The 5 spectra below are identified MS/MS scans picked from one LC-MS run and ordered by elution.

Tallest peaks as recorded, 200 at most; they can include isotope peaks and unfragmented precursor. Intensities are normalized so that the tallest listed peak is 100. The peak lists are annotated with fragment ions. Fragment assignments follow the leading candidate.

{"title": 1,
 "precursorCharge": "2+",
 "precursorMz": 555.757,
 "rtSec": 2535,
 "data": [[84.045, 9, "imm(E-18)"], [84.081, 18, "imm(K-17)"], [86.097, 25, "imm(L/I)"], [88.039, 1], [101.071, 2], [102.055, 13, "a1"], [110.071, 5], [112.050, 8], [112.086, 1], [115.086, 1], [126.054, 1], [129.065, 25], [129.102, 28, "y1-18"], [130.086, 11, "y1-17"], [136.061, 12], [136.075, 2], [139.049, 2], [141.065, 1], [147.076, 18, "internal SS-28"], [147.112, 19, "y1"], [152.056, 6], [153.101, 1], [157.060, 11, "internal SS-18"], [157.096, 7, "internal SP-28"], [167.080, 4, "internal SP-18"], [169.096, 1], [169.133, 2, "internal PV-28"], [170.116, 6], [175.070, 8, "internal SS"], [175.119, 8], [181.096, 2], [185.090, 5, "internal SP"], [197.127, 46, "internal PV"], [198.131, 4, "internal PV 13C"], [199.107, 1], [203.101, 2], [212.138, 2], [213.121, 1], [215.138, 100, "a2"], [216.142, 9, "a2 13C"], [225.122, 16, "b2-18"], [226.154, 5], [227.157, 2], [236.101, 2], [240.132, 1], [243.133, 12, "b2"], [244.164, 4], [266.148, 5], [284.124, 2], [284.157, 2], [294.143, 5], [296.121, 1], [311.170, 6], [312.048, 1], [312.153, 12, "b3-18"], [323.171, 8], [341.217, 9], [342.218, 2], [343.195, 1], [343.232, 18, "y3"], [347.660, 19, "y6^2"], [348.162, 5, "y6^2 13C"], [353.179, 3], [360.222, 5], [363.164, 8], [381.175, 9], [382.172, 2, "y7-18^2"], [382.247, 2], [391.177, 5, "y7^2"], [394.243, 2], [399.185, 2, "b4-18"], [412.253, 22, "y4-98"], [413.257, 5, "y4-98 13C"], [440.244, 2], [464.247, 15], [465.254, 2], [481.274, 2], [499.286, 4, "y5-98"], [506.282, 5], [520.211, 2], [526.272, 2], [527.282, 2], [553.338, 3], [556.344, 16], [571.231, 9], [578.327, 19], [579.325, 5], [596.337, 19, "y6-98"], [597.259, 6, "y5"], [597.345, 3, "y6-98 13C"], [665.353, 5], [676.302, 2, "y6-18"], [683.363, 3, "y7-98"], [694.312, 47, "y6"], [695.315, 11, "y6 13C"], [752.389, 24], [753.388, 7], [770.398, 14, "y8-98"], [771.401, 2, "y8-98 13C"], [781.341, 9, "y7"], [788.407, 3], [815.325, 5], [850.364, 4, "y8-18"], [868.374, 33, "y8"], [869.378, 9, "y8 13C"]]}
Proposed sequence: EISSPSS(+79.97)PVK (confidence 95%)
Stretches of unproven order: E1-I2, S6-S7, P8-V9

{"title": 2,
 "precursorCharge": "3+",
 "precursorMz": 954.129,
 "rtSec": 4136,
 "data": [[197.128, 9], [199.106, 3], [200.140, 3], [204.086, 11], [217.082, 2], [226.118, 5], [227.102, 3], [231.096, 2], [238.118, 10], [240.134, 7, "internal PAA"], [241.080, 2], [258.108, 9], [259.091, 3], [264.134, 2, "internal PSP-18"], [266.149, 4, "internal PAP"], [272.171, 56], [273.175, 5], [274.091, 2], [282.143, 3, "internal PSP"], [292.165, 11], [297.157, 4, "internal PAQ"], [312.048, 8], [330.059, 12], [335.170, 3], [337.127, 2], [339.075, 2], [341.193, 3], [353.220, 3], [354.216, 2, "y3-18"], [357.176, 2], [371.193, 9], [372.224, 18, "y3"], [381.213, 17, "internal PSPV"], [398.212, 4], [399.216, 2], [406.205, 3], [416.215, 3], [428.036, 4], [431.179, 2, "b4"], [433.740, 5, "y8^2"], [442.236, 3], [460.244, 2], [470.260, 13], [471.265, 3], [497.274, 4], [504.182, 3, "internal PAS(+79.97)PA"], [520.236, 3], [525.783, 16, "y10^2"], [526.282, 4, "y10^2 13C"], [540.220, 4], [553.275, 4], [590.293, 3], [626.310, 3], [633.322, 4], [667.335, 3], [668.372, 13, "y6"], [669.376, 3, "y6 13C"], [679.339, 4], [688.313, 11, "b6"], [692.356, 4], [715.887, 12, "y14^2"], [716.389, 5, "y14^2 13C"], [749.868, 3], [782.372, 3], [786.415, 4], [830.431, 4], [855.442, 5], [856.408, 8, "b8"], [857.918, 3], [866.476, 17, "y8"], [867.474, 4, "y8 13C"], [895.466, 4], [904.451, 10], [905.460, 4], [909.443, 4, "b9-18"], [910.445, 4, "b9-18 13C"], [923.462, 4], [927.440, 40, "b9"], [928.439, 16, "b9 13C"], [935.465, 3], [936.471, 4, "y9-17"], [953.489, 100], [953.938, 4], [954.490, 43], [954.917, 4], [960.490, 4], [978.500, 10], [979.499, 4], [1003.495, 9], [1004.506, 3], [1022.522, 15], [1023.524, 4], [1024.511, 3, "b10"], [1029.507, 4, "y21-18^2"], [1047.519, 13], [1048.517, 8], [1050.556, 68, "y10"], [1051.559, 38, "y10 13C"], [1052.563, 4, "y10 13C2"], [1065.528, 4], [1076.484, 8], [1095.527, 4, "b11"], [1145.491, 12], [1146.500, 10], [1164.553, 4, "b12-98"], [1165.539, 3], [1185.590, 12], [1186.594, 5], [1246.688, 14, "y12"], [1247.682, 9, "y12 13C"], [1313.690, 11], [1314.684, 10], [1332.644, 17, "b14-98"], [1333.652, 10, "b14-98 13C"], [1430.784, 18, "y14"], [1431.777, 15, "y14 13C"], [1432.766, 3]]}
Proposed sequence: TAEEKEPAAPAS(+79.97)PAPSPVPSPTPAQPQK (confidence 90%)
Source protein: MAP7 domain-containing protein 1 (Map7d1, A0A8I5ZM56); Stretches of unproven order: T1-E4, K5-E6, P7-A8, S12-A14, P15-S16, P17-V18, P19-S20, P21-T22, P23-Q25, P26-K28

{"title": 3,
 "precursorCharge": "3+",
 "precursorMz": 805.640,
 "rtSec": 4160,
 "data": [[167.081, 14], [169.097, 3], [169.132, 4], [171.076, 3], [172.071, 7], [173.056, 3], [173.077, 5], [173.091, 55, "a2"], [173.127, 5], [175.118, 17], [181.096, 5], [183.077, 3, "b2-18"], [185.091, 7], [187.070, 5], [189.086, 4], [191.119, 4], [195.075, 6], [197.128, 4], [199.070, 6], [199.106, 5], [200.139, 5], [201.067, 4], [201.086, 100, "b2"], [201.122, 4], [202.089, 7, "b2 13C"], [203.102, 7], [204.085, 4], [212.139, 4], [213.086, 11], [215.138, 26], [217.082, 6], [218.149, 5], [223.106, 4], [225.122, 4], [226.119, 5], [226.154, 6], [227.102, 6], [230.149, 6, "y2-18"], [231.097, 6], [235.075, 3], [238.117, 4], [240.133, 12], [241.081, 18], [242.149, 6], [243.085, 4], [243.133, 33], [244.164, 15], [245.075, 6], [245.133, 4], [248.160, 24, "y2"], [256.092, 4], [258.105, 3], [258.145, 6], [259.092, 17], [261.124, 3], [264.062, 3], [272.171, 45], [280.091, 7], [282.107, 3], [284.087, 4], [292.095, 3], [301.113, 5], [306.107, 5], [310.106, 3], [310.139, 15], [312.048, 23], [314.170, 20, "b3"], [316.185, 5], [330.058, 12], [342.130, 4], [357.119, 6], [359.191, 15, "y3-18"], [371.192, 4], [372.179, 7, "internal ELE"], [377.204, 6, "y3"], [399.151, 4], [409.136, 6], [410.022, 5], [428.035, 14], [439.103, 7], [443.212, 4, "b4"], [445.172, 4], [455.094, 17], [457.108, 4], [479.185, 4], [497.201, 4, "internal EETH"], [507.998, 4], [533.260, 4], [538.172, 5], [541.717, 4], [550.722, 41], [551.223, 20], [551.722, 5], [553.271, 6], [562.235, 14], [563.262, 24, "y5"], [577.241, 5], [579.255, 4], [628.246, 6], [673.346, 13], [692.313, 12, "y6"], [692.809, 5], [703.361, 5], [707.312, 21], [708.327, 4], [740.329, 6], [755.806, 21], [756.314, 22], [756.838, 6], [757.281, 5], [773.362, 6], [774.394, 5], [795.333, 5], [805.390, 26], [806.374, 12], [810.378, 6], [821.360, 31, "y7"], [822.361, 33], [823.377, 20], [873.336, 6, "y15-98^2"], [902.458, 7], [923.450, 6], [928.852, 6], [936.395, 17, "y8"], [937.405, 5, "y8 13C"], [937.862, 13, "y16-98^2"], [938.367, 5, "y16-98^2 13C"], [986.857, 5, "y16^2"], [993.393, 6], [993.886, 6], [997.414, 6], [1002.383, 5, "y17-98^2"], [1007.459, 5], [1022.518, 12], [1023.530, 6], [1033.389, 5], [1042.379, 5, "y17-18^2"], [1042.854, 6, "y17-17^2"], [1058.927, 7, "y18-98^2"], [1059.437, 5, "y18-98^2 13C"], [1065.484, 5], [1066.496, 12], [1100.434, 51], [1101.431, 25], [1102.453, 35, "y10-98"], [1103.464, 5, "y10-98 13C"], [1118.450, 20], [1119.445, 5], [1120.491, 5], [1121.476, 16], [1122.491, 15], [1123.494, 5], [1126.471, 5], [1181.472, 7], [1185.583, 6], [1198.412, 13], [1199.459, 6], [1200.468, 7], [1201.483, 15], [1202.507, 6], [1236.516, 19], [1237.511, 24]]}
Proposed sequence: AELEEM(+15.99)EETHPS(+79.97)DEEGEETK (confidence 95%)
Stretches of unproven order: A1-E2, E5-S12, G16-E17, T19-K20

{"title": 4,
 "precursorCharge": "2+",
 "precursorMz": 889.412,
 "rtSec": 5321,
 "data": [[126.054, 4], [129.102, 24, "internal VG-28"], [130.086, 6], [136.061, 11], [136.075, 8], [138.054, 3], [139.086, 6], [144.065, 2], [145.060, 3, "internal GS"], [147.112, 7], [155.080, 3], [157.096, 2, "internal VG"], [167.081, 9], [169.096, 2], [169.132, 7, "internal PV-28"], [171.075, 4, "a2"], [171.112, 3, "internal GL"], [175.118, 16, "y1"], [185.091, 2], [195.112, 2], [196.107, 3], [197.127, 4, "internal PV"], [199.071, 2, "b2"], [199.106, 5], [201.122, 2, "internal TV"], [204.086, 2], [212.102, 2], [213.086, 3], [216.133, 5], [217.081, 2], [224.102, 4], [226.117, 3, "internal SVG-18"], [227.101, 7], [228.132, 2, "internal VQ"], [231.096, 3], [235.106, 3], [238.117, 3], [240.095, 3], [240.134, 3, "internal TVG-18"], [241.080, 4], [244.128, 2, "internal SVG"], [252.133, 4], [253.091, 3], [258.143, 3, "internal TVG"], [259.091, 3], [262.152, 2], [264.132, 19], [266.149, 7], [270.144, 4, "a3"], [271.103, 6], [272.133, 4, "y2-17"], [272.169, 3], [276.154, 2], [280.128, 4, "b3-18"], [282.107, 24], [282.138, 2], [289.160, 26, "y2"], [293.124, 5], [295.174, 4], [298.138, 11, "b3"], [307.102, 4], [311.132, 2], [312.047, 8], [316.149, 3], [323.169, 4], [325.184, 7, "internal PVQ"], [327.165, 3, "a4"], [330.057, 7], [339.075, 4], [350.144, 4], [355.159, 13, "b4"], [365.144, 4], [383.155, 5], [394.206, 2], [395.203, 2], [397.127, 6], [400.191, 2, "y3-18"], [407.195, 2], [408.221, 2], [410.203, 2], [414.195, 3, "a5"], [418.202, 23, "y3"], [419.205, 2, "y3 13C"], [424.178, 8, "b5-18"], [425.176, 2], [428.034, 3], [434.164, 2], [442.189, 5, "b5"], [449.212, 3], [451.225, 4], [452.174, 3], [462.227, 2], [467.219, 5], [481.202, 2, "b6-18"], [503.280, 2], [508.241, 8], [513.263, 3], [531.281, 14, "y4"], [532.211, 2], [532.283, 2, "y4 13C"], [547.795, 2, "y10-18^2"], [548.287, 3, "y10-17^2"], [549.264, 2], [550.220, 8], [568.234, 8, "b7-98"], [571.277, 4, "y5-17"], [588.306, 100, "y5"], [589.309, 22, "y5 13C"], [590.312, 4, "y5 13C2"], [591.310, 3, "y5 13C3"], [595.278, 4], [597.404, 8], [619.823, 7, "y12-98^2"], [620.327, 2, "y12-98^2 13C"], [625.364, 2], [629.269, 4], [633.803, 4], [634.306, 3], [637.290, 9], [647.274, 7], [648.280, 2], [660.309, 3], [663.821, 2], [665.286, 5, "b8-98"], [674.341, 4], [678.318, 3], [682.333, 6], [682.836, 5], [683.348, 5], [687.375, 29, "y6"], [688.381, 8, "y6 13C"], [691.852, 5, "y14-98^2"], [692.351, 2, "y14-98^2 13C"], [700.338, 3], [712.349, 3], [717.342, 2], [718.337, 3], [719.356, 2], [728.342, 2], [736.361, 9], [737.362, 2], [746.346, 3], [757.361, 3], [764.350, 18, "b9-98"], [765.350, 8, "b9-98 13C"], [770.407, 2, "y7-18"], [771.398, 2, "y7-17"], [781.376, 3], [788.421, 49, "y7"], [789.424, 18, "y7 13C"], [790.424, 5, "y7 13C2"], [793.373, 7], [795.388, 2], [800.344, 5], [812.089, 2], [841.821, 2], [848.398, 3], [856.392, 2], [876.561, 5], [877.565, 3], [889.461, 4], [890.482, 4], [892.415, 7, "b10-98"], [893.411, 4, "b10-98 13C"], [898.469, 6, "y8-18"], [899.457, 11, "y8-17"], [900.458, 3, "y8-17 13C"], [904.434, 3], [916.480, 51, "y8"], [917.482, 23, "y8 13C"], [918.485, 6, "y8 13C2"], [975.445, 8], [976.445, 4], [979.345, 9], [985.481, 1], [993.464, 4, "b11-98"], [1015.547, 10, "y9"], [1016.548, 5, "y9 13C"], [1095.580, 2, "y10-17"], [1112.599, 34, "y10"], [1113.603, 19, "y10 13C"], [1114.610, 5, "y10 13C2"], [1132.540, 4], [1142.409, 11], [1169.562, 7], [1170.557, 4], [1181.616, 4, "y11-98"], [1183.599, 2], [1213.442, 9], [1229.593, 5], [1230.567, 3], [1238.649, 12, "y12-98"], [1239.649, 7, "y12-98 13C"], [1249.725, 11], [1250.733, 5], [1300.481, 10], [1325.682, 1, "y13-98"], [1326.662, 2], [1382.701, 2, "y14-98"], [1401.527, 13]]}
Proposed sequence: (-17.03)-QSVGSGS(+79.97)PVQTVGLENR (confidence 99%)
Source protein: Adenomatous polyposis coli protein (Apc, P70478); Stretches of unproven order: Q1-S2, G6-S7

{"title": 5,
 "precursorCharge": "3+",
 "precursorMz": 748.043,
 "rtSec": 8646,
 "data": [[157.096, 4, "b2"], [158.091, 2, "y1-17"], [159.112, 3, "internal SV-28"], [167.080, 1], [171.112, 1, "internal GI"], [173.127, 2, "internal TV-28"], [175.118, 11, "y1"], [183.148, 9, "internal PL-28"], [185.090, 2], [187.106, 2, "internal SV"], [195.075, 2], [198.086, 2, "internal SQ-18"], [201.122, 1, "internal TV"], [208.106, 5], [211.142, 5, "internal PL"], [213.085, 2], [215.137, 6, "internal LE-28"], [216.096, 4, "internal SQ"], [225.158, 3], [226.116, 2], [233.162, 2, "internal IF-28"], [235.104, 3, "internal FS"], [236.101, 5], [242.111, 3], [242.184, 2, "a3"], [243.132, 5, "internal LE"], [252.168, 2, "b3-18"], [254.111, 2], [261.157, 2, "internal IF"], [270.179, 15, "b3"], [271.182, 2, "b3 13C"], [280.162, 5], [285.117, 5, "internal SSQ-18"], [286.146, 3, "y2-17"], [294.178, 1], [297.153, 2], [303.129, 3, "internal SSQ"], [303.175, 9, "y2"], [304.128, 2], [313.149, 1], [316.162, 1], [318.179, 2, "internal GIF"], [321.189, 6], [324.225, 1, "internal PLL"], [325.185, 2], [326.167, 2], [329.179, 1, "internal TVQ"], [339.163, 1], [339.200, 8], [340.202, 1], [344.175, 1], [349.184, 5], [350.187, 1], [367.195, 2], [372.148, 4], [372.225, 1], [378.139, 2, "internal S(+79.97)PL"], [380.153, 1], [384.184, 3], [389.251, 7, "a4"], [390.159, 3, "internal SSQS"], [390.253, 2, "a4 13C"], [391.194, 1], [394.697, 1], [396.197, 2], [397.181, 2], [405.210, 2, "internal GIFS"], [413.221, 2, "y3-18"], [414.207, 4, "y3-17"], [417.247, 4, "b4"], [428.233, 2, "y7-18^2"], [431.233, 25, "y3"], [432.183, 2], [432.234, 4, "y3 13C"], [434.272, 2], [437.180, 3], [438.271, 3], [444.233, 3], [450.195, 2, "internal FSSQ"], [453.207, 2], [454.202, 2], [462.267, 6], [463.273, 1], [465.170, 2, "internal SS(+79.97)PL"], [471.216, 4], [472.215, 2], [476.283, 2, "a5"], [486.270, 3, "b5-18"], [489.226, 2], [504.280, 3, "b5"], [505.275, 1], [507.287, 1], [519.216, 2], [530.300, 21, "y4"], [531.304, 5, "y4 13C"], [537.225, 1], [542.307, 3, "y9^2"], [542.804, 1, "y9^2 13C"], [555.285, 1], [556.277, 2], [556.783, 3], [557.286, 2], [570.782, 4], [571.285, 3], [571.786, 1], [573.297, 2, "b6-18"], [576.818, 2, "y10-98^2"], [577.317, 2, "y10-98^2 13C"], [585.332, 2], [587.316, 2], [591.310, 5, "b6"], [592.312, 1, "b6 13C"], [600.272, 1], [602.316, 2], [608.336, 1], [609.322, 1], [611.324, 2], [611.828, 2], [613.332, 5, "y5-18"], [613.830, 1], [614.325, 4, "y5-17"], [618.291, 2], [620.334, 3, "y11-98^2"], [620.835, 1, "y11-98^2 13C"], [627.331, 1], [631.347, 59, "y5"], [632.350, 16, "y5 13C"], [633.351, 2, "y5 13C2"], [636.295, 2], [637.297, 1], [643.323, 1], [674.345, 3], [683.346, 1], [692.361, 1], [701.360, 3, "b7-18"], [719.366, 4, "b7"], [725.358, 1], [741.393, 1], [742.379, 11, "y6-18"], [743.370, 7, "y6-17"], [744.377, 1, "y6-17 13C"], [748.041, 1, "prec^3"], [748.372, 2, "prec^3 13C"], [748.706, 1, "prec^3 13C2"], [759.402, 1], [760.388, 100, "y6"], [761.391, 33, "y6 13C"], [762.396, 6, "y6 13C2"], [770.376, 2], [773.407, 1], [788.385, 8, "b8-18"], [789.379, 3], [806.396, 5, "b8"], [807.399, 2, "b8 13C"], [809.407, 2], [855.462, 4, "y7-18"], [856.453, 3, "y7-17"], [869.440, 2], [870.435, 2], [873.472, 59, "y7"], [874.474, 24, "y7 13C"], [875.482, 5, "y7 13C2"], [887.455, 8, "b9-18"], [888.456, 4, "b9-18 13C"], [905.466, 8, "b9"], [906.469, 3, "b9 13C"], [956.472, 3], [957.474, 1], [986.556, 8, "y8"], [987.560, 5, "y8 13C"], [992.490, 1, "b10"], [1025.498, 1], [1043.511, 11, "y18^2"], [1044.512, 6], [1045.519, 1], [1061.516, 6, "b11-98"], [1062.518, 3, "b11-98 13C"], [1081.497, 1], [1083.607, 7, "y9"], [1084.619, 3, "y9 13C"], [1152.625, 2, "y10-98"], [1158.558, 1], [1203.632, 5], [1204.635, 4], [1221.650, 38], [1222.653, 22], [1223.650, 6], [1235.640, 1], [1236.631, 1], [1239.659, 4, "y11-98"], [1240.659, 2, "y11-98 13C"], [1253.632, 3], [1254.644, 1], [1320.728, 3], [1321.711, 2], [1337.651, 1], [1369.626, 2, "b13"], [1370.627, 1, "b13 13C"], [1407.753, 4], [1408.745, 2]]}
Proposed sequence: VGIFSSQSVSS(+79.97)PLLETVQQR (confidence 95%); VGIFSSQSVS(+79.97)SPLLETVQQR (confidence 5%)
Source protein: Serine/arginine repetitive matrix 2 (Srrm2, A0A8I6A2Y2); Stretches of unproven order: V1-G2

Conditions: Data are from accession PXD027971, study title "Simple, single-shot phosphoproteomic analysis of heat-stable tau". The study covers Macaca mulatta and Rattus norvegicus. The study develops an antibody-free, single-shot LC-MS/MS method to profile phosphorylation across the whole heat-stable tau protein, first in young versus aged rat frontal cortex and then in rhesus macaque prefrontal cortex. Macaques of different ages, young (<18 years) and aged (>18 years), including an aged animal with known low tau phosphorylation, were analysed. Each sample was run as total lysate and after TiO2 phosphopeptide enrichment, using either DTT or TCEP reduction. Digest: trypsin. Instrument | Q Exactive.